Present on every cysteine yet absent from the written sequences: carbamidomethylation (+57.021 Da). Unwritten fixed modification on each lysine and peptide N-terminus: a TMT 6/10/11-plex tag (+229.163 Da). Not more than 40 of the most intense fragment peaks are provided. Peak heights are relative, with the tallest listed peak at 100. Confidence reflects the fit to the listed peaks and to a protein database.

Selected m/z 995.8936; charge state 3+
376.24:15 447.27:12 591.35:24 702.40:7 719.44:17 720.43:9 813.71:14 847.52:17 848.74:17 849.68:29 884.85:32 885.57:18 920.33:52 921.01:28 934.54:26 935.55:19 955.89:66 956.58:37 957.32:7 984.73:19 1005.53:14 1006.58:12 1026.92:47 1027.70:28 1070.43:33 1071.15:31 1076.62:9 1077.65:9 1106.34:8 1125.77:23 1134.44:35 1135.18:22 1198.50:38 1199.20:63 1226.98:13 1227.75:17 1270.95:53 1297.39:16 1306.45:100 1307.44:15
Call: DKLAQQQAAAAAAAAAAASQQGSAK
Probability: 0.99
Molecular formula: C118[13C]12H220N35[15N]3O41
Calculated monoisotopic mass: 2984.6612 Da
Intensity explained: 47%
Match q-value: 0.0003
Source protein: F-box-like/WD repeat-containing protein TBL1XR1 (TBL1XR1, Q9BZK7)
Interpreted peaks:
mz,ion
955.89,b16²⁺
920.33,b15²⁺
1026.92,b18²⁺
1198.50,b21²⁺
1134.44,b20²⁺
1070.43,b19²⁺
884.85,b14²⁺
934.54,y7
591.35,y4
935.55,y7+i
847.52,y6
719.44,y5
376.24,y1
1005.53,y8
813.71,b12²⁺
1226.98,b22²⁺
447.27,y2
720.43,y5+i
1076.62,y9

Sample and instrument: Species sampled: Homo sapiens. The sample: fraction: 18. Proteolysis: trypsin. The instrument in this experiment was Orbitrap Fusion Lumos; ions were fragmented by CID. The fragment scans are low resolution (about ±0.5 m/z).